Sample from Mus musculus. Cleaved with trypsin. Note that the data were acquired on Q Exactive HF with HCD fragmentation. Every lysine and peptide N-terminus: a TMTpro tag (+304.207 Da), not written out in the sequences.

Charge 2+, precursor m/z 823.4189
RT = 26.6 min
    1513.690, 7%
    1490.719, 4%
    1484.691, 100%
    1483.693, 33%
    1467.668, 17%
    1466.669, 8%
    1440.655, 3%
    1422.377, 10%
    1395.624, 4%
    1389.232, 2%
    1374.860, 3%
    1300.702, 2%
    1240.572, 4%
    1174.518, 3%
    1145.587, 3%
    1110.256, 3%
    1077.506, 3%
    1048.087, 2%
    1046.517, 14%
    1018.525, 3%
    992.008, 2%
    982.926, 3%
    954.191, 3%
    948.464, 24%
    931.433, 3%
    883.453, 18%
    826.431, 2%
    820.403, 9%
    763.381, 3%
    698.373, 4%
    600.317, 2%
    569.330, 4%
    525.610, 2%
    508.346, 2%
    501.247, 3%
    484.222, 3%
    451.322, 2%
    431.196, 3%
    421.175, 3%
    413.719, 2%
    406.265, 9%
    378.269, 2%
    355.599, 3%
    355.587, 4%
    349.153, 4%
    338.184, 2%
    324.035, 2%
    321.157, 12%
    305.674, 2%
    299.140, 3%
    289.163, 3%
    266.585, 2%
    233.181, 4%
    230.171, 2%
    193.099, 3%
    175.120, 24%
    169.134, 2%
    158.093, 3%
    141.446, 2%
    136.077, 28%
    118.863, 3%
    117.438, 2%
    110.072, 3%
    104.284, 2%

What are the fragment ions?
136.077	imm Y
158.093	y1-NH3
175.120	y1
321.157	y2-NH3
338.184	y2
349.153	internal-QGY
378.269	a1
406.265	b1
421.175	internal-YEQ
484.222	y3-NH3
501.247	y3
569.330	b2
600.317	y4
698.373	b3
763.381	y5
820.403	y6
826.431	b4
883.453	b5
931.433	y7-NH3
948.464	y7
1018.525	a6
1046.517	b6
1077.506	y8
1145.587	b7
1240.572	y9

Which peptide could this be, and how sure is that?
TYEQGYVYYR, confident, 99%

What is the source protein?
Lysyl oxidase homolog 1 (Loxl1, P97873), residues 198 to 207.

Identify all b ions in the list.
b1, b2, b3, b4, b5, b6 and b7.